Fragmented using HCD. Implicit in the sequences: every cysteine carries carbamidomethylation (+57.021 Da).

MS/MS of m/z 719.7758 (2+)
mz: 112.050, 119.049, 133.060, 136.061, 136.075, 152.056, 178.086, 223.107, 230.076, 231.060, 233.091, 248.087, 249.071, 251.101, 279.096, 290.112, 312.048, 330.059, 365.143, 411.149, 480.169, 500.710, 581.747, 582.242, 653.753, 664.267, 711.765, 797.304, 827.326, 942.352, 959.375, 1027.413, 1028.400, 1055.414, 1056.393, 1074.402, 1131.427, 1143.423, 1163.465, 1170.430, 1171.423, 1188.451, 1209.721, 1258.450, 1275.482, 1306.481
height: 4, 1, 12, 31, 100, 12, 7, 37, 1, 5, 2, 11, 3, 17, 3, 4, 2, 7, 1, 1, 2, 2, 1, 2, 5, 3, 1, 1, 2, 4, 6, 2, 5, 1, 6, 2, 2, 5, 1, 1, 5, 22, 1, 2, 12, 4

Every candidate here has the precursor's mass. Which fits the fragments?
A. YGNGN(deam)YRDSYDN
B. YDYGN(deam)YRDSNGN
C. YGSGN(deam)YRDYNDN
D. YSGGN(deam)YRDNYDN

Selected: D, YSGGN(deam)YRDNYDN.

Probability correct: 98%
Marked peaks: imm(Y) (136.08), a2 (223.11), y10 (1188.45), b2 (251.10), y1 (133.06), y11 (1275.48), y2 (248.09), y7 (959.38), y8-H2O (1056.39), y10-NH3 (1171.42), b11 2+ (653.75), y2-NH3 (231.06), b9 (1028.40), b3-H2O (290.11), y7-NH3 (942.35), b11 (1306.48), int. N(deam)Y (279.10), y11-NH3 (1258.45), b5 (480.17), y8 (1074.40), y9 (1131.43), b2-H2O (233.09), y2-H2O (230.08), y10-H2O (1170.43), b4 (365.14), y3 (411.15)